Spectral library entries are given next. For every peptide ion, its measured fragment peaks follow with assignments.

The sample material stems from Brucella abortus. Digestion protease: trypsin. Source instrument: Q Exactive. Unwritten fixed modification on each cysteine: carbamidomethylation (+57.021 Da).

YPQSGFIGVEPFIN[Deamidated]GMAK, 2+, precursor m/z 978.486
120.08,0.13 (F immonium)
136.08,0.10 (Y immonium)
147.11,0.13 (y1)
210.99,0.50
218.15,0.13 (y2)
226.12,0.37 (internal PQ)
261.16,0.15 (internal FI)
304.10,0.10 (internal N[Deamidated]GM)
313.15,0.10 (internal PQS)
406.21,0.63 (y4)
489.25,0.11
517.24,0.11 (internal PQSGF)
521.24,1.00 (y5)
634.32,0.12 (y6)
652.31,0.14 (a6)
680.31,0.18 (b6)
878.45,0.94 (y8)
897.44,0.15
962.47,0.10
989.47,0.17 (y9-H2O)
1163.58,0.69 (y11)
1164.56,0.17
1233.57,0.11
1234.59,0.15
1276.66,0.15 (y12)
1567.81,0.24
Chance of being right: 0.99

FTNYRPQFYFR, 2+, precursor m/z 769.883
120.08,0.62 (F immonium)
136.08,0.21 (Y immonium)
158.09,0.06 (y1-NH3)
175.12,0.67 (y1)
176.11,0.14
190.10,0.10
203.10,0.04
204.14,0.04
211.05,0.19
215.10,0.04
216.10,0.04 (internal TN)
221.13,0.18 (a2)
249.12,0.11 (b2)
250.12,0.10
303.15,0.04
305.16,0.16 (y2-NH3)
311.14,0.03 (internal FY)
315.17,0.03
322.19,0.03 (y2)
345.16,0.14 (b3-H2O)
363.17,0.12 (b3)
373.19,0.03 (internal PQF)
430.23,0.31
485.25,0.06 (y3)
516.93,0.03
528.25,0.04
529.30,0.04
546.26,0.05
547.26,0.06
588.81,0.05 (y8(2+))
589.31,0.06 (y8(2+) 13C)
628.36,0.04
637.31,0.06 (y9-NH3(2+))
661.29,0.04
662.30,0.06
678.40,0.05
682.33,0.21 (b5)
696.35,0.04 (y10(2+))
730.33,0.04
747.87,0.28
749.36,0.05
752.37,0.04
752.86,0.05
760.37,0.05 (y5)
760.88,0.24 (p-H2O(2+))
761.38,0.37 (p-NH3(2+))
817.38,0.17
818.38,0.20
840.41,0.04 (y6-NH3)
857.43,1.00 (y6)
862.44,0.04
904.52,0.11
907.44,0.13 (b7)
928.42,0.05
996.50,0.20 (y7-NH3)
1026.52,0.14 (a8)
1054.51,0.18 (b8)
1159.57,0.20 (y8-NH3)
1176.61,0.19 (y8)
1189.57,0.14
1217.58,0.19 (b9)
1273.61,0.23 (y9-NH3)
1336.66,0.23
1337.65,0.24
1364.63,0.15 (b10)
1365.65,0.13
1375.65,0.06
1382.65,0.10
Chance of being right: 0.99